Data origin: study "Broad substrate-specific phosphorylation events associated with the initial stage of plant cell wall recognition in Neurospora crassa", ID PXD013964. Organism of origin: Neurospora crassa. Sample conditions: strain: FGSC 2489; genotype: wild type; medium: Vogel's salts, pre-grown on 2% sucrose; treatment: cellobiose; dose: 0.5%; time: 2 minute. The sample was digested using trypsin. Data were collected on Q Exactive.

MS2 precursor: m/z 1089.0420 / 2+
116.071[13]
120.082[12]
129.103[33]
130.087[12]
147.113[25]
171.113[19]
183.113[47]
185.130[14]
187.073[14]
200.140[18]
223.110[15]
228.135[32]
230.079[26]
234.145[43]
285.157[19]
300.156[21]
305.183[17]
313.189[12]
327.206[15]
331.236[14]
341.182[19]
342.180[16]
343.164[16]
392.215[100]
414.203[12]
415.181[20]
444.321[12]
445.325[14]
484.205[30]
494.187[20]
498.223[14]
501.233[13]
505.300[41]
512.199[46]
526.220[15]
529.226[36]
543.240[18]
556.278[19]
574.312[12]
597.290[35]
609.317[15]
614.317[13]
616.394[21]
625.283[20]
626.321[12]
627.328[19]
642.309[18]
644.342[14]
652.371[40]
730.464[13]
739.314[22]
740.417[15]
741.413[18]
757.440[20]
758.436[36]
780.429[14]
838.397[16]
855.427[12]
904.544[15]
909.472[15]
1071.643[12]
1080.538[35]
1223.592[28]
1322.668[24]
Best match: LGEDNINVVE[Methyl]GNEQFISASK (strong, 90%)
Formula: C93H149N25O35; Calculated monoisotopic mass: 2176.0648 Da; Precursor mass error: +2.1 ppm; Protein: Serine protease 1 (PRSS1, P00760); Position in protein: 73-92; Observed mass: 2176.069 Da
Assignments: 120.082: imm F, 129.103: y1-H2O, 130.087: y1-NH3, 147.113: y1, 171.113: b2, 187.073: internal-GE, 200.140: internal-NI-CO, 228.135: internal-NI, 230.079: internal-DN, 234.145: y2, 300.156: b3, 305.183: y3, 313.189: internal-NVV, 327.206: internal-INV, 342.180: internal-NIN, 343.164: internal-DNI, 392.215: y4, 415.181: b4, 501.233: a5, 505.300: y5, 512.199: b5-NH3, 529.226: b5, 614.317: a6, 625.283: b6-NH3, 642.309: b6, 652.371: y6, 780.429: y7, 838.397: b8-NH3, 855.427: b8, 909.472: y8, 1080.538: y10, 1223.592: y11, 1322.668: y12